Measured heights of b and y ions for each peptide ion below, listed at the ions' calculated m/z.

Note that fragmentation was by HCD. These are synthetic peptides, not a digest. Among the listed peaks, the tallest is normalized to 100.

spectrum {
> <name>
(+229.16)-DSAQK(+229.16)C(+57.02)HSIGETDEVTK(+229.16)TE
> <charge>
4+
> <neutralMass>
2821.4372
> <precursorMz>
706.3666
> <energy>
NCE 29
#Ion m/z|Relative intensity|Annotation
148.060|4|y1
249.108|13|y2
345.197|6|b1
354.210|2|y4++
403.745|2|y5++
429.229|10|b7+++
458.240|35|b8+++
494.795|9|b5++
495.934|12|b9+++
503.266|2|b3
514.941|14|b10+++
557.956|29|b11+++
558.951|5|y13+++
574.810|12|b6++
576.303|3|y8++
591.638|11|b12+++
606.366|27|y3
629.981|55|b13+++
631.325|5|b4
643.340|19|b7++
672.995|77|b14+++
686.856|15|b8++
706.018|17|b15+++
707.414|100|y4
739.700|3|b16+++
743.398|9|b9++
771.909|4|b10++
806.482|15|y5
836.430|9|b11++
837.923|1|y13++
858.786|3|b17+++
886.954|2|b12++
935.525|6|y6
944.467|8|b13++
1008.988|13|b14++
1050.552|5|y7
1058.523|2|b15++
1151.599|3|y8
1337.663|3|y10
}

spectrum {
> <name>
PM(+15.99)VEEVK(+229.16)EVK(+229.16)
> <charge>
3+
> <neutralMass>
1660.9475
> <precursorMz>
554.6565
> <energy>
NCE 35
#Ion m/z|Relative intensity|Annotation
245.095|56|b2
344.164|9|b3
376.276|22|y1
473.206|3|b4
475.344|12|y2
481.326|33|y4++
529.791|2|b7++
530.860|32|y5++
595.381|41|y6++
602.249|2|b5
604.387|13|y3
659.903|71|y7++
709.437|100|y8++
782.955|12|y9++
961.645|1|y4
}

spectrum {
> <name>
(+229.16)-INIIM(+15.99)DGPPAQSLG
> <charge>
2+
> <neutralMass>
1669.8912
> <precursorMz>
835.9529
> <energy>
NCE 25
#Ion m/z|Relative intensity|Annotation
189.123|4|y2
276.155|4|y3
343.254|7|b1
404.214|9|y4
570.381|15|b3
572.304|5|y6
669.357|23|y7
683.465|33|b4
726.378|4|y8
830.501|25|b5
945.528|25|b6
988.440|4|y10
1002.549|100|b7
1099.602|9|b8
1267.692|23|b10
1395.750|8|b11
}

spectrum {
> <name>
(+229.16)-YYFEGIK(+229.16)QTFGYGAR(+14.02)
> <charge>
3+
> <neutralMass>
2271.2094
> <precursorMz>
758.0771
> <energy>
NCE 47
#Ion m/z|Relative intensity|Annotation
189.135|87|y1
260.172|6|y2
317.193|10|y3
393.234|100|b1
480.257|5|y4
537.278|14|y5
556.297|55|b2
635.859|2|y9++
680.389|8|b7++
684.346|10|y6
703.365|19|b3
720.912|4|y11++
744.419|4|b8++
785.394|7|y7
794.942|2|b9++
832.408|20|b4
889.429|27|b5
896.987|2|b11++
913.453|7|y8
1002.513|10|b6
1270.711|3|y9
}

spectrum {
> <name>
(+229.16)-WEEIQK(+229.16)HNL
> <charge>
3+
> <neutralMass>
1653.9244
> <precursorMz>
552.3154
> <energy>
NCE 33
#Ion m/z|Relative intensity|Annotation
132.102|1|y1
246.145|10|y2
370.734|4|y4++
383.204|18|y3
416.250|2|b1
434.764|6|y5++
491.306|10|y6++
545.292|12|b2
555.827|3|y7++
620.348|2|y8++
636.871|100|b6++
674.335|34|b3
705.401|23|b7++
740.462|9|y4
787.419|12|b4
868.520|4|y5
915.477|4|b5
}